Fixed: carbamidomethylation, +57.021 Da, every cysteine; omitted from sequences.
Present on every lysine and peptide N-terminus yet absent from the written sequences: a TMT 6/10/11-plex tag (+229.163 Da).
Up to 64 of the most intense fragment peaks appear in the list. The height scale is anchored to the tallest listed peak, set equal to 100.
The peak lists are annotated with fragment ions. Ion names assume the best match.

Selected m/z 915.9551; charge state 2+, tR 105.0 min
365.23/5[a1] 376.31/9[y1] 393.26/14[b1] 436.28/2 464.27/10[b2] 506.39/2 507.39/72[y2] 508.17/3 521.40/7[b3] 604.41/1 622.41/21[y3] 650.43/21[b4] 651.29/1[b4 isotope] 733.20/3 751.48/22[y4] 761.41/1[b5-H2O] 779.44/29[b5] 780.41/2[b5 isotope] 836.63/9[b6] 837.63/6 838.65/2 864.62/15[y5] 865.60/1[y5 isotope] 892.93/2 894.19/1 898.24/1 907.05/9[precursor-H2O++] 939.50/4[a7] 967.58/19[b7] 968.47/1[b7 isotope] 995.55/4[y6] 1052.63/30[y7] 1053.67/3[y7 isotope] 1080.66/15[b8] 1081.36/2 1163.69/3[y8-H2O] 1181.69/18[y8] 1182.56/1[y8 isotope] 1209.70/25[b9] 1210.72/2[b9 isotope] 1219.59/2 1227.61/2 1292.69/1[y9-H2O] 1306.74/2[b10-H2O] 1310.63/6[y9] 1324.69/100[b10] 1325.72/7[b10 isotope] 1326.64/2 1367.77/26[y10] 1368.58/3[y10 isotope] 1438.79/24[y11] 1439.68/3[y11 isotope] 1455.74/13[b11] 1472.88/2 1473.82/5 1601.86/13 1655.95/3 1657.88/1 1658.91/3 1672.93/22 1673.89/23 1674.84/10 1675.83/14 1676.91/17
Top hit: YAGEEGMIEDMK
Chance of being right: 99%
Not ruled out: none found
Modifications: only the fixed ones
Chemical formula: C73[13C]8H129N15[15N]2O26S2
Calculated monoisotopic mass: 1829.8945 Da
Error: +0.6 ppm
Backbone bonds with an ion: 11 of 11
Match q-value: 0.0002
Organism: Homo sapiens

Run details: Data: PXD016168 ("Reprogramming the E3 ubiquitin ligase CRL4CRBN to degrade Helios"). The sample was taken from Homo sapiens. Proteolysis was carried out with trypsin. For these measurements the instrument was Orbitrap Fusion Lumos and fragmentation was done by CID. MS2 resolution: low (0.5 m/z tolerance).